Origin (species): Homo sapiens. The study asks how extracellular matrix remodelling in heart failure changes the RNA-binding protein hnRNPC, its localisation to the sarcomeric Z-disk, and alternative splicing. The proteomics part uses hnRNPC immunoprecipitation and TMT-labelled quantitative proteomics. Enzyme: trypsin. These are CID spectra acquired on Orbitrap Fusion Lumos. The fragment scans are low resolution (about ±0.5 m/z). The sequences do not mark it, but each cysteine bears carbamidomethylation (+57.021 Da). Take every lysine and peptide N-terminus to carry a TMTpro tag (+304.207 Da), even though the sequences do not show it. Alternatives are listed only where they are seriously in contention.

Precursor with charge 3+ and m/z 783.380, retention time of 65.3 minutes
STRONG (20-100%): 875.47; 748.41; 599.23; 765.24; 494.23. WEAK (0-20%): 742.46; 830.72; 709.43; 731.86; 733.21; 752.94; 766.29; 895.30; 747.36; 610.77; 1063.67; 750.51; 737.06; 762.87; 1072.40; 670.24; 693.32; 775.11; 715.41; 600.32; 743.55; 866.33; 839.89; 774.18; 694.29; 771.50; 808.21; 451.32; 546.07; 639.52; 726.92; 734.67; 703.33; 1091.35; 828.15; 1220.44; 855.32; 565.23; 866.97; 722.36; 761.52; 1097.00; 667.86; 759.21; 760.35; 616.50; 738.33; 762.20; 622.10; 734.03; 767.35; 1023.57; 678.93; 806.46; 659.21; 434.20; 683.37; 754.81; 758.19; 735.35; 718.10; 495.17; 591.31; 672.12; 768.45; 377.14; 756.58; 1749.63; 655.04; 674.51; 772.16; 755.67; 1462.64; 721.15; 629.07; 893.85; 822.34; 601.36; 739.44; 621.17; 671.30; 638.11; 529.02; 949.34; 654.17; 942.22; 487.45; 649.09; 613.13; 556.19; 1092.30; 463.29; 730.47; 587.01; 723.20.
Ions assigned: 434.20 (b1) | 599.23 (y6) | 600.32 (y6 M+1) | 610.77 (b8^2) | 667.86 (b10^2) | 670.24 (y7) | 671.30 (y7 M+1) | 693.32 (b3) | 731.86 (b11^2) | 775.11 (b12^2) | 808.21 (b4) | 830.72 (b13-H2O^2) | 839.89 (b13^2) | 875.47 (b14^2) | 895.30 (b5) | 1063.67 (b18-H2O^2) | 1072.40 (b18^2) | 1091.35 (b7) | 1092.30 (b7 M+1) | 1220.44 (b8) | 1462.64 (b11) | 1749.63 (b14)
Assignment: ECVDSPVEGGQSEAPPSLVS, fairly high, 90%
Formula: C92[13C]7H159N23[15N]2O38S
Intensity explained: 36%
Source protein: Synaptopodin-2 (SYNPO2, Q9UMS6)
Protein positions: 306-325
Observed mass: 2347.118 Da